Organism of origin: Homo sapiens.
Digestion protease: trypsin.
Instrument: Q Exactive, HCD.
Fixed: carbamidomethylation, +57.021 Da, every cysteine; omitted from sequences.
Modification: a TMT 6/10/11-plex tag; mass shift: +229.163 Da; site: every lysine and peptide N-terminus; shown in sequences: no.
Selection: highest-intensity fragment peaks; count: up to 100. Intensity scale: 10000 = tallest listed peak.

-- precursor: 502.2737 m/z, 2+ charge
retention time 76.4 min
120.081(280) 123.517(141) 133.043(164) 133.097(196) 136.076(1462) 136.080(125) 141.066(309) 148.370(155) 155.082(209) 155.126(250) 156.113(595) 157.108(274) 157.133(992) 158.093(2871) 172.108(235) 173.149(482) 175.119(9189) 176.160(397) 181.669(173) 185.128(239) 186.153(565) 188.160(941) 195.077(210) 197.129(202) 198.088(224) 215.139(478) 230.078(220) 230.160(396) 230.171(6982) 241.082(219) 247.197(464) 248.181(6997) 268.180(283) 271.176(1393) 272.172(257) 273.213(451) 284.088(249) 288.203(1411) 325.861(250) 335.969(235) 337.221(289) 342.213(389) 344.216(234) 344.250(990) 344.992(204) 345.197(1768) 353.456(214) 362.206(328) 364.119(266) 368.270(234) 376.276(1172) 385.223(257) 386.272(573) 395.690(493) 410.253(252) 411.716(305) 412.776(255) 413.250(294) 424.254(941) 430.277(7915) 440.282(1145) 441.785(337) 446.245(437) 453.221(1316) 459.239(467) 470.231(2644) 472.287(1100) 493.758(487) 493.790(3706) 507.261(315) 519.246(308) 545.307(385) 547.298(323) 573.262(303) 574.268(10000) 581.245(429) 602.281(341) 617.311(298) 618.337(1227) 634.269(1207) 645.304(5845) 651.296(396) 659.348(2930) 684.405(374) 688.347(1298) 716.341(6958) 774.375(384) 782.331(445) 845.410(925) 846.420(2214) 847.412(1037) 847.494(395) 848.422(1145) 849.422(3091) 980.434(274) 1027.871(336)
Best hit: DNDAAIR
P(correct): 0.99
Other possibilities: none in contention
Mods: only the fixed ones
Calculated monoisotopic mass: 1002.5297 Da
From protein: Methylenetetrahydrofolate reductase (NADPH) (MTHFR, P42898)
Observed mass: 1002.533 Da
Residues the ladder does not order: none
Fragment assignments: y1 +R = 175.119; y2 +I = 288.203; y4 +AA = 430.277; y5 +D = 545.307; y6 +N = 659.348; b1 +D = 345.197; b2 +N = 459.239; b3 +D = 574.268; b4 +A = 645.304; b5 +A = 716.341; y1-H2O = 157.108; y1-NH3 = 158.093; y2-NH3 = 271.176; y3-NH3 = 342.213; y4-NH3 = 413.250; a4 = 617.311; a5 = 688.347; prec-NH3^2+ = 493.758; int AI-CO = 157.133; int AI = 185.128; int ND = 230.078; intact tag = 230.171